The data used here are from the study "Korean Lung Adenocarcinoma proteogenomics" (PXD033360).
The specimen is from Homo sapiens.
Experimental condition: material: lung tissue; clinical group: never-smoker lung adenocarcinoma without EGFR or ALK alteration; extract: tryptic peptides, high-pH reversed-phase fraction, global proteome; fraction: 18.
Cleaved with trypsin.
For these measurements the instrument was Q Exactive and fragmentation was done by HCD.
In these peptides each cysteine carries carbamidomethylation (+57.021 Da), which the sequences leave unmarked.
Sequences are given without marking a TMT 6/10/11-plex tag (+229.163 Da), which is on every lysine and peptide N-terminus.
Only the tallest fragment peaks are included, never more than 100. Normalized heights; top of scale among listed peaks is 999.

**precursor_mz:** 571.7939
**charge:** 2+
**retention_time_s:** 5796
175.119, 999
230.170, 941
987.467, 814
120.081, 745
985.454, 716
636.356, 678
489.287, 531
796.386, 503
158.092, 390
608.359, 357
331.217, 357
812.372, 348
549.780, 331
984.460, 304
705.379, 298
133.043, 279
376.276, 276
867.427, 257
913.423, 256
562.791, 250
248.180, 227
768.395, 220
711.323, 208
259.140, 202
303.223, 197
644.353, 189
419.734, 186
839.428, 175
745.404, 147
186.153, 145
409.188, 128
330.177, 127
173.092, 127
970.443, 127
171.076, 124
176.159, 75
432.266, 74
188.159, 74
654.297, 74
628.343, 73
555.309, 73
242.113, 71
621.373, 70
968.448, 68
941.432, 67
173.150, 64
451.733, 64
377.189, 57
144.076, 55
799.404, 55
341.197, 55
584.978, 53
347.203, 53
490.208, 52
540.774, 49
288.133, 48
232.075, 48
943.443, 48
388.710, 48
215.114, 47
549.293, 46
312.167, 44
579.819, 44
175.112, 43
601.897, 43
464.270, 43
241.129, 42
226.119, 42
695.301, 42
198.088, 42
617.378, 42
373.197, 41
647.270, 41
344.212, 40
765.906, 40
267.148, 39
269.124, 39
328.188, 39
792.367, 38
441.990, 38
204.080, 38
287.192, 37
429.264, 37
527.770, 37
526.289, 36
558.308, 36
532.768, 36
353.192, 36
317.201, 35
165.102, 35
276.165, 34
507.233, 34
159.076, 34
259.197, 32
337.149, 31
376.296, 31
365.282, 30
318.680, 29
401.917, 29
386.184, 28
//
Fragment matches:
- immonium F, 120.081
- immonium C(cam), 133.043
- y1-17, 158.092
- int(TG), 159.076
- int(AT), 173.092
- y1, 175.119
- int(CA-28), 204.080
- intact tag, 230.170
- int(CA), 232.075
- y2-17, 259.140
- y2, 276.165
- a1, 303.223
- y3-17, 330.177
- b1, 331.217
- y3, 347.203
- b2, 432.266
- b3, 489.287
- y4-17, 490.208
- y4, 507.233
- parent-18^2, 562.791
- a4, 608.359
- b4, 636.356
- y5, 654.297
- y6, 711.323
- a5, 768.395
- b5, 796.386
- y7, 812.372
- a6, 839.428
- b6, 867.427
Sequence: TTGFCATR, high, 99%
Chemical formula: C45[13C]4H80N13[15N]O15S
Precursor mass error: -1.8 ppm
Share of listed intensity explained: 55%
Cleavages seen: 7 of 7
Source protein: Collagen alpha-1(V) chain (COL5A1, P20908)
Position in protein: 58-65
Taxon: Homo sapiens
Residues the ladder does not order: none